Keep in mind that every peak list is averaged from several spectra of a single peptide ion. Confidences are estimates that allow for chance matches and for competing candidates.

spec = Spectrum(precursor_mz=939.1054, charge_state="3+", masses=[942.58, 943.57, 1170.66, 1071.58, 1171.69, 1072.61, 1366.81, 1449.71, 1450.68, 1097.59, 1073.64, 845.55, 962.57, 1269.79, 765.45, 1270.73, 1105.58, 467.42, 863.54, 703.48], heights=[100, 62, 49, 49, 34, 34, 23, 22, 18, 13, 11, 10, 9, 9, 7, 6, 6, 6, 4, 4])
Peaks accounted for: {"y7+": 845.55, "y8+ +P": 942.58, "y9+ +E": 1071.58, "y10+ +V": 1170.66, "y11+ +V": 1269.79, "y12+ +P": 1366.81, "b11+": 962.57, "b16+": 1449.71, "y8+ isotope": 943.57, "y9+ isotope": 1072.61, "y10+ isotope": 1171.69, "y11+ isotope": 1270.73, "b16+ isotope": 1450.68}
First choice: VEHAPGGGGEAAADDDPVVEPDELEIAR
Certainty: probable
Also possible: none
PTMs: none; Bonds covered: 7 of 27

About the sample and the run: The material is from Zea mays. MS/MS fragmentation: HCD. Low-resolution MS/MS; allow 0.5 m/z on fragment masses.